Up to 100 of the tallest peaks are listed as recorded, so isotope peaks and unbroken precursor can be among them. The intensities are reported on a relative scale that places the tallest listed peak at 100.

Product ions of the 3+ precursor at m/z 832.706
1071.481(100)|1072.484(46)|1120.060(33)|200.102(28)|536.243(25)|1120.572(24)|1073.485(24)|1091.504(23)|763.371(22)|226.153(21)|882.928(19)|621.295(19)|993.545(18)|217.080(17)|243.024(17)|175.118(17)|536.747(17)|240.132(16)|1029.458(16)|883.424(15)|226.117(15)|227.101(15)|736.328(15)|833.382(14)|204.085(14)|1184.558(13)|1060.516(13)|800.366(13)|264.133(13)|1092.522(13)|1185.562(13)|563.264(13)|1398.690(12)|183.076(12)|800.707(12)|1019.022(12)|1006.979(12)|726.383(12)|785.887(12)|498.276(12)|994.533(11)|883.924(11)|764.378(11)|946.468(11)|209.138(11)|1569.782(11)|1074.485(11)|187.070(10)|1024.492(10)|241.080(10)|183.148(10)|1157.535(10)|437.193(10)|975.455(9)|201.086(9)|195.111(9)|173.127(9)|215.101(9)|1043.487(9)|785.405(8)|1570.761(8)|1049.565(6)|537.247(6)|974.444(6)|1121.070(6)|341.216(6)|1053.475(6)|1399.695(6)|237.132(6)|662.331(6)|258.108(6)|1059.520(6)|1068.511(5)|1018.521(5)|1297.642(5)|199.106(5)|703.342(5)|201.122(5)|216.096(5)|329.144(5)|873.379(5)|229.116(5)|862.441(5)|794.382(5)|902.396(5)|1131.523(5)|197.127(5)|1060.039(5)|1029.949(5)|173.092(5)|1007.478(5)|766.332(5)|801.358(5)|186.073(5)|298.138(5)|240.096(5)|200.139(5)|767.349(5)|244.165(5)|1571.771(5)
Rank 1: AQWGS[Phospho]NM[Oxidation]QVTLIPTHDSEVMR
Certainty: strong, 95%
Not ruled out: none
Formula: C102H163N30O37PS2
Theoretical neutral mass: 2495.0974 Da
Backbone bonds with an ion: 9 of 20
Precursor neutral mass: 2495.096 Da
Order not fixed by the main ion series: A1-Q2, W3-V9, P13-T14, S17-M20
Matched peaks: 1071.481 y(9), 1072.484 y(9) iso1, 200.102 b(2), 536.243 y(9) 2+, 1073.485 y(9) iso2, 621.295 y(5), 175.118 y(1), 536.747 y(9) 2+ iso1, 736.328 y(6), 1184.558 y(10), 1185.562 y(10) iso1, 1398.690 y(12), 183.076 b(2)-NH3, 1006.979 y(18)-H3PO4 2+, 1074.485 y(9) iso3, 437.193 y(7) 2+, 537.247 y(9) 2+ iso2, 1053.475 y(9)-H2O, 1399.695 y(12) iso1, 1297.642 y(11), 873.379 y(7), 1007.478 y(18)-H3PO4 2+ iso1, 766.332 y(19) 3+

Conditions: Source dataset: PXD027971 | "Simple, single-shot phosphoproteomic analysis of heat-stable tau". Species in the dataset: Macaca mulatta and Rattus norvegicus. Recorded for this sample: material: dorsolateral prefrontal cortex; time: 7 years of age; age group: young; extract: heat-stable fraction, TiO2 phosphopeptide enrichment. Enzymatic digestion was performed using trypsin. MS/MS acquired on Q Exactive.